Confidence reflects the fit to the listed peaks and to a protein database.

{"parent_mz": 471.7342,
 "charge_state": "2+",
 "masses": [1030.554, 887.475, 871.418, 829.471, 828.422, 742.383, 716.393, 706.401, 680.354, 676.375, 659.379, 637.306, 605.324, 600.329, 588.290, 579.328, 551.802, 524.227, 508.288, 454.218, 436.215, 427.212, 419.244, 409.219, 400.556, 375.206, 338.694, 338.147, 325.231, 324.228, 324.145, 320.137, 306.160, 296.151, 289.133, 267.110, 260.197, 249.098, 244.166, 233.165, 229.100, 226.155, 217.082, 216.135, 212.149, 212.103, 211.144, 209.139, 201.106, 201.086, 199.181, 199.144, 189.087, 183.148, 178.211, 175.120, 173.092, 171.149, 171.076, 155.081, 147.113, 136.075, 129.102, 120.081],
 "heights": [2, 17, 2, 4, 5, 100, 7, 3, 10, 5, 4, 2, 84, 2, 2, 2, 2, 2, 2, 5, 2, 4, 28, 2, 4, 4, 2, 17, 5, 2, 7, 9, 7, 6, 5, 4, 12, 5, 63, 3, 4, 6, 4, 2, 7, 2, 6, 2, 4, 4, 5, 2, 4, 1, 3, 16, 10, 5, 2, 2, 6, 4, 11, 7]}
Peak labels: 175.12 is y1 | 306.16 is y2 | 419.24 is y3 | 605.32 is y4 | 742.38 is y5 | 871.42 is y6 | 436.22 is y6++ | 201.09 is b2 | 338.15 is b3 | 524.23 is b4 | 637.31 is b5 | 289.13 is y2-NH3 | 427.21 is y6-H2O++ | 320.14 is b3-H2O | 173.09 is a2 | 249.10 is EH-H2O internal | 267.11 is EH internal | 296.15 is HW-CO internal | 324.15 is HW internal
ID: AEHWLMR
Reliability: 0.99
PTMs: none | Calculated mass: 941.4542 Da | Precursor error: -0.3 ppm | Share of listed intensity explained: 55% | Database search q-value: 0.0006

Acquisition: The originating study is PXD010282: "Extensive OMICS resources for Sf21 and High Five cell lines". Species in the dataset: Spodoptera frugiperda and Trichoplusia ni. Sample conditions: strain: High Five; material: cells; extract: tryptic peptides, high pH reversed-phase prefractionated; method: MaxQuant Andromeda peak list, HCD FTMS. The proteins underwent trypsin digestion. Processing: isotope clusters collapsed and converted to charge 1; other peaks left as measured.